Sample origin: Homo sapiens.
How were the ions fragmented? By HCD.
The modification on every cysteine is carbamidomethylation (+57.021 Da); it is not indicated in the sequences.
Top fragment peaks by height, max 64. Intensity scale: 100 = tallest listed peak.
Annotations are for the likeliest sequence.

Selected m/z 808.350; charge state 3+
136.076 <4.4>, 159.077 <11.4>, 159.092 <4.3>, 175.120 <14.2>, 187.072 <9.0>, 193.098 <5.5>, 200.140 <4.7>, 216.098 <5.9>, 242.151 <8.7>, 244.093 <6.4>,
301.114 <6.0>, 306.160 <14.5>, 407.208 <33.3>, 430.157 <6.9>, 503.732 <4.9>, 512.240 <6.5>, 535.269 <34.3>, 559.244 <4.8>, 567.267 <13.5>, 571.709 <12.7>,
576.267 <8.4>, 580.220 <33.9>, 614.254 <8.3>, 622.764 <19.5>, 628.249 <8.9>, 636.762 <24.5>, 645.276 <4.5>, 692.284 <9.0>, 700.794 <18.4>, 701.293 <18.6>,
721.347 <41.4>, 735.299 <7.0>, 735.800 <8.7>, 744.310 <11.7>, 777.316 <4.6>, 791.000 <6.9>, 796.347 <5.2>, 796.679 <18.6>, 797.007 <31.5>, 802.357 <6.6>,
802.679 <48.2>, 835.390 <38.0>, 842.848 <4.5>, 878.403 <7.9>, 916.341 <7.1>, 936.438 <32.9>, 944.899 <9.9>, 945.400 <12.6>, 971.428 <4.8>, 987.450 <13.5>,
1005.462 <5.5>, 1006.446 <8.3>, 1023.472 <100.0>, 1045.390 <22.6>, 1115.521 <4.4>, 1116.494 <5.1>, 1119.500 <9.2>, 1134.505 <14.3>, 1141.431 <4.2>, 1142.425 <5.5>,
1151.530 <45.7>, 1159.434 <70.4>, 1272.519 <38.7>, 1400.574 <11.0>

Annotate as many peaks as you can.
ion	m/z
y1	175.120
y2	306.160
y3	407.208
y4	535.269
y5	721.347
y6	835.390
y7	936.438
y8	1023.472
y8 2+	512.240
y9	1151.530
y9 2+	576.267
b2	187.072
b3	301.114
b4	430.157
b8	916.341
b9	1045.390
b10	1159.434
b10 2+	580.220
b11	1272.519
b11 2+	636.762
b12	1400.574
b12 2+	700.794
b13 2+	744.310
b16 2+	944.899
y8-H2O	1005.462
y8-NH3	1006.446
y8-NH3 2+	503.732
y9-NH3	1134.505
y9-H2O 2+	567.267
b10-H2O	1141.431
b10-NH3 2+	571.709
b11-NH3 2+	628.249
b12-NH3 2+	692.284
b13-H2O 2+	735.299
b13-NH3 2+	735.800
b15-H2O 2+	842.848
a2	159.077
prec-H2O 3+	802.357
prec-NH3 3+	802.679
int QS	216.098
int IQ	242.151
int NE	244.093
Imm-W	159.092
b12 2+ isotope	701.293
b16 2+ isotope	945.400
b10-H2O isotope	1142.425

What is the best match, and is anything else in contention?
DANESDHFENIQSTNWQTMR
Assignment confidence: high, 99%

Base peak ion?
You are looking at y8 at m/z 1023.472, which corresponds to the last 8 residues (STNWQTMR), charge 1+.

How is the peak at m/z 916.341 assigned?
What appears at m/z 916.341 is b8, namely the first 8 residues (DANESDHF), charge 1+.

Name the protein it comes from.
Glutamate--cysteine ligase catalytic subunit (GCLC, P48506), residues 391 to 410.